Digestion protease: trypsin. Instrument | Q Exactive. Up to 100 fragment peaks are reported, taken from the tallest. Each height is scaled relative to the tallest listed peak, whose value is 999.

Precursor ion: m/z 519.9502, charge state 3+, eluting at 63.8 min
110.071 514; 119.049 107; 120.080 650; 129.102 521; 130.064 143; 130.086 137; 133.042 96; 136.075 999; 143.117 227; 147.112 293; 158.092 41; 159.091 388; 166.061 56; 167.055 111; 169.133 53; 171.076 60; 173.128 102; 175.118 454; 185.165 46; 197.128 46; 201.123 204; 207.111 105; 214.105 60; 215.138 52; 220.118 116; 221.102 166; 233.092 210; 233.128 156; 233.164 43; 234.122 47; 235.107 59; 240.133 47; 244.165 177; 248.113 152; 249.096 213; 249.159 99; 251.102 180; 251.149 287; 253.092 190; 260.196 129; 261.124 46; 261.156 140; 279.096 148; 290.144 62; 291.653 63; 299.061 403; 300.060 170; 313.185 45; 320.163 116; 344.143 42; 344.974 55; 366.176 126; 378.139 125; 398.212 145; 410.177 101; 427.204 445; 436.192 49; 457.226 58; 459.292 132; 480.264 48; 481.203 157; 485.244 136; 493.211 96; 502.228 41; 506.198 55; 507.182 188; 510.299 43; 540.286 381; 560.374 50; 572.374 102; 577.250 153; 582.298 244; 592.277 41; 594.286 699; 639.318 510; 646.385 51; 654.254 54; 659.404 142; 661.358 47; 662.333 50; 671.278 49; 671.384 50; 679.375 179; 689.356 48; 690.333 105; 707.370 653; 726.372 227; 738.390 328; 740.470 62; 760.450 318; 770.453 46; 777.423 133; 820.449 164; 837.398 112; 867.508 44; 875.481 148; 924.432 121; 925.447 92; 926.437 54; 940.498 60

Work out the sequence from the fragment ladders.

The precursor ion at m/z 519.9502 carries charge 3+, so its neutral mass is 1556.829 Da.

Here is the y series, read from the C-terminus and starting from water plus a proton (19.018):
y1 147.112: +128.094 = K
y2 261.156: +114.044 = N
y3 398.212: +137.056 = H
y4 485.244: +87.032 = S
y5 582.298: +97.054 = P
y6 639.318: +57.020 = G
y7 738.390: +99.072 = V
Last y ion to MH+: 819.45 = a gap, left open

The b series is read from the N-terminus and starts from a proton (1.007):
b2 251.149: +250.142 = a mass that would fit H + L/I
b3 366.176: +115.027 = D
b5 594.286: +228.110 = a mass that would fit D + L/I, or E + V, or M + P
b6 707.370: +113.084 = L/I
b7 820.449: +113.079 = L/I

That gives [gap 250.142]D[gap 228.110]LLVGPSHNK; these steps do not settle the rest. L = Leu or Ile.

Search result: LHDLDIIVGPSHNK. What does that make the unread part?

LH accounts for the 250.142 gap (calc. 250.143).
LD accounts for the 228.110 gap (calc. 228.111).
Calculated mass 1556.831 Da; observed 1556.829 Da.

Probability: 0.99
Fragment matches: 147.11 y1; 261.16 y2; 398.21 y3; 485.24 y4; 582.30 y5; 291.65 y5^2; 639.32 y6; 320.16 y6^2; 738.39 y7; 251.15 b2; 366.18 b3; 240.13 b4^2; 594.29 b5; 707.37 b6; 820.45 b7; 129.10 y1-18; 130.09 y1-17; 234.12 y4-18^2; 689.36 b6-18; 679.38 a6; 344.14 internal DLD; 436.19 internal PSHN; 457.23 internal DLDI; 481.20 internal HDLD; 110.07 imm(H)